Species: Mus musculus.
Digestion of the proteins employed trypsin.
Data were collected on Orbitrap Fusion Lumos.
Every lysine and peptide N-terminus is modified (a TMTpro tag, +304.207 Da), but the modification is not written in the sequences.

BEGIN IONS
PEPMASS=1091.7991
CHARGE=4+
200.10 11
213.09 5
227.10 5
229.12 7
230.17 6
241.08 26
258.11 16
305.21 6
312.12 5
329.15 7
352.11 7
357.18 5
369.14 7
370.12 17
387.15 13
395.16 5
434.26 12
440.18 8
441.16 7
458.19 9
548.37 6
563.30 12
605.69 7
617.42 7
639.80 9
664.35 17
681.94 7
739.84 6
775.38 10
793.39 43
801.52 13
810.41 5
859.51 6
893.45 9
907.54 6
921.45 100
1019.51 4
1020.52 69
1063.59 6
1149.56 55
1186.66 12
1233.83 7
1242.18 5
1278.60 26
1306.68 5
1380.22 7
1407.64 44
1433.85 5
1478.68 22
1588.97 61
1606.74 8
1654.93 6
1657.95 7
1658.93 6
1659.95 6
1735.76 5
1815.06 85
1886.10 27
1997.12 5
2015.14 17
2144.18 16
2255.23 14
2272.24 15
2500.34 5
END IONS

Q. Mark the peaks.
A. 548.37 y(2) +PK | 801.52 y(4) +PR | 1233.83 y(5) +K | 617.42 y(5) 2+ | 681.94 y(6) 2+ +E | 1588.97 y(8) +PE | 859.51 y(9) 2+ +E | 1815.06 y(10) +P | 605.69 y(10) 3+ | 1886.10 y(11) +A | 2015.14 y(12) +E | 2144.18 y(13) +E | 2272.24 y(14) +Q | 2500.34 y(16) +EV | 434.26 b(1) +E | 563.30 b(2) +E | 664.35 b(3) +T | 793.39 b(4) +E | 921.45 b(5) +Q | 1020.52 b(6) +V | 1149.56 b(7) +E | 1278.60 b(8) +E | 1407.64 b(9) +E | 1478.68 b(10) +A | 1606.74 b(11) +Q | 1997.12 y(12)-H2O | 1063.59 y(13)-H2O 2+ | 2255.23 y(14)-NH3 | 1306.68 y(17)-NH3 2+ | 775.38 b(4)-H2O | 893.45 a(5) | 200.10 internal AQ | 227.10 internal PE | 229.12 internal VE | 258.11 internal EQ | 329.15 internal EAQ | 357.18 internal EQV | 369.14 internal QEE-H2O | 387.15 internal QEE | 458.19 internal EEAQ | 305.21 intact tag

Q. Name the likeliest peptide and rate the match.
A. EETEQVEEEAQEEEVQEEAPEPEEKPRPK [secure]

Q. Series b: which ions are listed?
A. b1, b2, b3, b4, b5, b6, b7, b8, b9, b10 and b11.